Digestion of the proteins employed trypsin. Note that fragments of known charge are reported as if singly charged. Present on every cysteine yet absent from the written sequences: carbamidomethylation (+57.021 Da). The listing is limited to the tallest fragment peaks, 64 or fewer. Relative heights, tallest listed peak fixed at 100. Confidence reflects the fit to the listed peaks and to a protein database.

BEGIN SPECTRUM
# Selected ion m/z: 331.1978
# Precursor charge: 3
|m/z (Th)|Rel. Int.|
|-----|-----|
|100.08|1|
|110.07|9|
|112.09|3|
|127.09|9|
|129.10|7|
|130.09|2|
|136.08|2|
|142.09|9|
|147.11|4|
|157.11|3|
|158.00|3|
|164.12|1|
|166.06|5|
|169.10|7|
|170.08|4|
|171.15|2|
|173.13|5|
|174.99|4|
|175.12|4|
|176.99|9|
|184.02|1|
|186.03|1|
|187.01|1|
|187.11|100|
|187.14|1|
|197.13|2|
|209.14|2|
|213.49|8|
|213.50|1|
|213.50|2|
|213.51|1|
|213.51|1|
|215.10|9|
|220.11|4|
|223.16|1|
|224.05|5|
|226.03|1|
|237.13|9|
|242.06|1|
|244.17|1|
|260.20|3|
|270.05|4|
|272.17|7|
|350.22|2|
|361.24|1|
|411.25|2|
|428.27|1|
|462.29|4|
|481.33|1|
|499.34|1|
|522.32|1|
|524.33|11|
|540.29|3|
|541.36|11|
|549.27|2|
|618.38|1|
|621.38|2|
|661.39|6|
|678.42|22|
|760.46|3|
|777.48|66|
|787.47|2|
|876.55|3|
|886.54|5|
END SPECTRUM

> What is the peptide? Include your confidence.
DVVHLRPR (99%)

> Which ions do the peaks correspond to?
{"110.07": "H immonium", "112.09": "R-NH3 immonium", "157.11": "y1-H2O", "175.12": "y1", "187.11": "a2", "209.14": "internal VH-CO", "215.10": "b2", "237.13": "internal VH", "272.17": "y2", "350.22": "internal VHL", "411.25": "y3-NH3", "428.27": "y3", "524.33": "y4-NH3", "541.36": "y4", "661.39": "y5-NH3", "678.42": "y5", "760.46": "y6-NH3", "777.48": "y6", "876.55": "y7"}

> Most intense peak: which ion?
m/z 187.11 represents a2, namely the first 2 residues (DV), charge 1+, minus CO.

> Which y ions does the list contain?
y1, y2, y3, y4, y5, y6 and y7.

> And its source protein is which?
asparagine--tRNA ligase (LOC104243459, A0A1U7YDS2, Nicotiana sylvestris), residues 149 to 156 (not unique: other genes encoding it, 2).

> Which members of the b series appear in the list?
b2.